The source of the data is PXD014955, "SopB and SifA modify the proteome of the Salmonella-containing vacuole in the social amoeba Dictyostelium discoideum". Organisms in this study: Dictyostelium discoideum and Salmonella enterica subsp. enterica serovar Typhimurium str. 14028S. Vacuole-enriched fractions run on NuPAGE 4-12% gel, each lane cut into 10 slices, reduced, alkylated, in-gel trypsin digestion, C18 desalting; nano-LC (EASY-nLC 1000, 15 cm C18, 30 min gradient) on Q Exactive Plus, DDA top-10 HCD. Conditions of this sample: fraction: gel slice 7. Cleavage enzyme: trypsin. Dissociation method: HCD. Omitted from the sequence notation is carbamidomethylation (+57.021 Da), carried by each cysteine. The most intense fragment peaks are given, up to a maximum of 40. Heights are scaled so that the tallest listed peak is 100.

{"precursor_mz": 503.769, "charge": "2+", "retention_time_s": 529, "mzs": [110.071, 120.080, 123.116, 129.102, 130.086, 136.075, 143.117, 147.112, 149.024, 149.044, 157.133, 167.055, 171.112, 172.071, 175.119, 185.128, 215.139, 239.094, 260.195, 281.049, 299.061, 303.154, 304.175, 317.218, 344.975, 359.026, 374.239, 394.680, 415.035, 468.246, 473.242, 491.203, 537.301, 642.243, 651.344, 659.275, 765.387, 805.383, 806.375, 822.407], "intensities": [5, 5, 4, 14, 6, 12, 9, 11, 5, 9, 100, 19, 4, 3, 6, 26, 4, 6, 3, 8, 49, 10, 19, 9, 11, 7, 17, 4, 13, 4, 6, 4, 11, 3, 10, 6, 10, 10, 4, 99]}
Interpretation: ALGNNYGGLK [99%]
PTMs: none | Formula: C44H71N13O14 | Matched intensity: 63% | Backbone bonds with an ion: 9 of 9 | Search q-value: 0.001 | Protein: GTPase-activating Rap/Ran-GAP domain-like protein 3 (DDB_G0284065, Q54Q75) | Protein positions: 122-131 | Taxon: Dictyostelium discoideum | Measured neutral mass: 1005.523 Da | Stretches of unproven order: none
Matched peaks:
ion	m/z
y1	147.112
y2	260.195
y3	317.218
y4	374.239
y5	537.301
y6	651.344
y7	765.387
y8	822.407
y9++	468.246
b2	185.128
y1-H2O	129.102
y1-NH3	130.086
y8-NH3	805.383
a2	157.133
int LG-CO	143.117
int LG	171.112
int GN	172.071
imm(Y)	136.075